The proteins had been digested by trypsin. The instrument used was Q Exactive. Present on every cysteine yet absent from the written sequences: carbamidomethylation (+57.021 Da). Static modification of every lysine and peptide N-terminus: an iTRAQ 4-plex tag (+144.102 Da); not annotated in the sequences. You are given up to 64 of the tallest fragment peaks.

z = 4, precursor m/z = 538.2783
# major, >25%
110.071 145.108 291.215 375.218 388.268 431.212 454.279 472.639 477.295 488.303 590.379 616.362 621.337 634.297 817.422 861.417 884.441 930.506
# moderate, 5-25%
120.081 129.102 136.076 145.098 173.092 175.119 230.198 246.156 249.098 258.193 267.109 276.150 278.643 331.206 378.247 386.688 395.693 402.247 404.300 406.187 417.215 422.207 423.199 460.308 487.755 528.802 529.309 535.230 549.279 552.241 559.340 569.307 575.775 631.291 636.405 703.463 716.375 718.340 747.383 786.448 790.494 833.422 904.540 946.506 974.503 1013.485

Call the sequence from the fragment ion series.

Precursor: m/z 538.2783; charge: 4+; neutral mass: 2149.084 Da.

For the y series, read from the C-terminus and start from water plus a proton (19.018):
y1 175.119: +156.101 = R
y2 246.156: +71.037 = A
y3 406.187: +160.031 = C(+57.02)
y4 535.230: +129.043 = E
y5 634.297: +99.067 = V
y6 747.383: +113.086 = L/I
y7 884.441: +137.058 = H
y8 1013.485: +129.044 = E
Subtract the last y ion from the whole peptide (MH+): 1136.61 = an unread stretch

The b series is read from the N-terminus and starts from a proton (1.007):
b1 276.150: +275.143 = M with the terminal +144.10
b2 375.218: +99.068 = V
b3 488.303: +113.085 = L/I
b4 559.340: +71.037 = A
b5 616.362: +57.022 = G

From b 616.362, y 1013.485 and the neutral mass: 521.25 = an unread stretch

Putting the steps together: MVLAG[521.25 Da]EHLVECAR. This is not a full sequence. L = Leu or Ile.

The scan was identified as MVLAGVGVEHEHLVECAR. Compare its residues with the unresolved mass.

521.25 Da is VGVEH, whose residues add up to 521.260.
Whole peptide: calculated 2149.089 Da, measured 2149.084.

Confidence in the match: 0.99
Interpreted peaks:
y1 175.119
y2 246.156
y3 406.187
y4 535.230
y5 634.297
y6 747.383
y7 884.441
y8 1013.485
y9^2+ 575.775
y12^2+ 718.340
b1 276.150
b2 375.218
b3 488.303
b4 559.340
b5 616.362
y10-18^2+ 631.291
a3 460.308
int(GVEH) 423.199
imm(H) 110.071
whole tag 145.108